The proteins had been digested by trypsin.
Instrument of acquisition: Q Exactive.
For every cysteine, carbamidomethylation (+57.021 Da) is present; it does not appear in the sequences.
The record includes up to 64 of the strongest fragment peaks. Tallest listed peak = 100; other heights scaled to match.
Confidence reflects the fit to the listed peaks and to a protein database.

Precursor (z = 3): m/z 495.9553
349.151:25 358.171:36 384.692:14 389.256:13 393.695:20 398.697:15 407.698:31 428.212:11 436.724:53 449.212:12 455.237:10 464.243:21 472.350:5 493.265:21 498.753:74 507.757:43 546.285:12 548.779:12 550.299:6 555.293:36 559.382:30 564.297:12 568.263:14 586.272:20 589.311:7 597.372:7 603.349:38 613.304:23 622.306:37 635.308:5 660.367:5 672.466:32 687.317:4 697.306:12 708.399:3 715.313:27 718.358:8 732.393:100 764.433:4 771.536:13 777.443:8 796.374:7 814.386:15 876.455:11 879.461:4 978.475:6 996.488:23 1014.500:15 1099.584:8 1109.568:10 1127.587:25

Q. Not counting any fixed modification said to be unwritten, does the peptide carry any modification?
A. No modification to report.

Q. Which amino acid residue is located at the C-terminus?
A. Lysine, symbol K.

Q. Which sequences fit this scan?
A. EYRHEVLSLLVK
Confidence: 99%
Not ruled out: none found

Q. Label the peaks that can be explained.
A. 498.753 is b8-H2O++; 507.757 is b8++; 555.293 is b9-H2O++; 672.466 is y6; 407.698 is b6++; 559.382 is y5; 715.313 is b5; 1127.587 is b9; 996.488 is b8-H2O; 464.243 is b7++; 586.272 is b4; 814.386 is b6; 1014.500 is b8; 568.263 is b4-H2O; 771.536 is y7; 564.297 is b9++; 449.212 is b3; 697.306 is b5-H2O; 455.237 is b7-H2O++; 1109.568 is b9-H2O; 1099.584 is a9; 597.372 is y10++; 796.374 is b6-H2O; 472.350 is y4